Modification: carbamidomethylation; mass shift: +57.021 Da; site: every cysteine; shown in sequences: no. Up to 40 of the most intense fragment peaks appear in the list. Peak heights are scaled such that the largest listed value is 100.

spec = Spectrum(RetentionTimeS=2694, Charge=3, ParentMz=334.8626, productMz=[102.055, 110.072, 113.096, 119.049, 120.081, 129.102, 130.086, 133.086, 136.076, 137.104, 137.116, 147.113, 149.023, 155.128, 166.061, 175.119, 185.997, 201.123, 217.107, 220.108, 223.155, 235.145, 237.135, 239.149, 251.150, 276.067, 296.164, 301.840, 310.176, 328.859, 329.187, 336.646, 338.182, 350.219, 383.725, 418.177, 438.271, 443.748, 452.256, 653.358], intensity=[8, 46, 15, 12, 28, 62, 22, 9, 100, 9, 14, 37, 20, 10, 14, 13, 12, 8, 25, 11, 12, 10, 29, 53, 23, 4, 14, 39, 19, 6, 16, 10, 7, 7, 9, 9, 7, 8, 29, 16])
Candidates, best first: {"VHLSQKYK": 0.99}
Molecular formula: C46H75N13O12
Error: +0.2 ppm
Intensity explained: 62%
Bond coverage: 6 of 7
Observed mass: 1001.566 Da
Labelled peaks: {"110.072": "imm. H", "129.102": "y1-H2O", "130.086": "y1-NH3", "136.076": "imm. Y", "147.113": "y1", "201.123": "internal-LS", "223.155": "internal-HL-CO", "237.135": "b2", "251.150": "internal-HL", "301.840": "y7(3+)", "310.176": "y2", "328.859": "p-H2O(3+)", "329.187": "p-NH3(3+)", "338.182": "internal-HLS", "350.219": "b3", "383.725": "y6(2+)", "438.271": "y3", "452.256": "y7(2+)", "653.358": "y5"}

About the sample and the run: The sample was obtained from Homo sapiens. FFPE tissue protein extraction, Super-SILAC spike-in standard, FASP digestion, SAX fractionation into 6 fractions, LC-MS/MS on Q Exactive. The sample: material: prostate tissue (FFPE); method: Super-SILAC spike-in, Q Exactive; extract: whole cell protein extract, FASP, SAX fractionated. The enzyme used for digestion was trypsin. Dissociation method: HCD.